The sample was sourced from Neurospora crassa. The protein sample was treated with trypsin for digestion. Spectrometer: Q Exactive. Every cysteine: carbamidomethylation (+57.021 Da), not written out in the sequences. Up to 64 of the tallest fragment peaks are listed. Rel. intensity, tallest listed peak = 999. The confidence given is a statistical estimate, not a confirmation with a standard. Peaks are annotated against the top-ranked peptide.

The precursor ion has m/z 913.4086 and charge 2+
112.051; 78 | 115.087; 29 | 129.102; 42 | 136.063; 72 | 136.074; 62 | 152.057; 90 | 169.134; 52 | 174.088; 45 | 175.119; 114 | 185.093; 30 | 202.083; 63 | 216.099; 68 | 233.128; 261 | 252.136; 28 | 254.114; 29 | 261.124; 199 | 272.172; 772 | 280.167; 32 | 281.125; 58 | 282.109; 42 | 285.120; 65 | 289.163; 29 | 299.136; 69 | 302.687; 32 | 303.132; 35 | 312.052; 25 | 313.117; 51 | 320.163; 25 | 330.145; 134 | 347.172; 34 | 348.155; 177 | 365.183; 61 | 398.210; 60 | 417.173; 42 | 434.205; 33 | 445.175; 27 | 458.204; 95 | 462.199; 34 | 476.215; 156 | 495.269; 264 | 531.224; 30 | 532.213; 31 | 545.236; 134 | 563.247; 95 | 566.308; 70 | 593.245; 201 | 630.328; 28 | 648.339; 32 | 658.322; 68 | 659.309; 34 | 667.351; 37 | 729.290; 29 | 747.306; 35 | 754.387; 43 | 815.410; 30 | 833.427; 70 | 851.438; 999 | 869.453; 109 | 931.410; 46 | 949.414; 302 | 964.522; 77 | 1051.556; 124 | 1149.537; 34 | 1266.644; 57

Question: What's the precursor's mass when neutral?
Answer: 1824.803 Da, i.e. (m/z − 1.00728) × 2.

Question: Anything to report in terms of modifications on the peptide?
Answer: Yes. Modification entry: phosphorylation on S15.

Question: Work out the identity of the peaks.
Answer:
175.119 → y1+ +R
272.172 → y2+ +P
593.245 → y5+ +PGS[Phospho]
949.414 → y9+
1149.537 → y11+ +SI
202.083 → b2+ +NS
299.136 → b3+ +P
462.199 → b4+ +Y
495.269 → y5-H3PO4+
566.308 → y6-H3PO4+
667.351 → y7-H3PO4+
754.387 → y8-H3PO4+
851.438 → y9-H3PO4+
931.410 → y9-H2O+
964.522 → y10-H3PO4+
1051.556 → y11-H3PO4+
1266.644 → y13-H3PO4+
281.125 → b3-H2O+
282.109 → b3-NH3+
445.175 → b4-NH3+
531.224 → b5-H2O+
174.088 → a2+
434.205 → a4+
185.093 → internal SP
216.099 → internal SQ
233.128 → internal PY-CO
261.124 → internal PY
285.120 → internal SQS-H2O
303.132 → internal SQS
330.145 → internal SPY-H2O
348.155 → internal SPY
476.215 → internal PYSQ
563.247 → internal PYSQS
136.074 → Y immonium

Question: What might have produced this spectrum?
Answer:
1) NSPYSQSIPSTAPGS[Phospho]PR - 99%

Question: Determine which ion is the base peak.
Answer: The ion observed at m/z 851.438 is y9-H3PO4+. It represents the last 9 residues (PSTAPGSPR), charge 1+ after loss of phosphoric acid.

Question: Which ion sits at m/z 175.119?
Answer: The ion observed at m/z 175.119 is y1+. It represents the last residue (R), charge 1+.

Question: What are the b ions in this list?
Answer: b2, b3 and b4.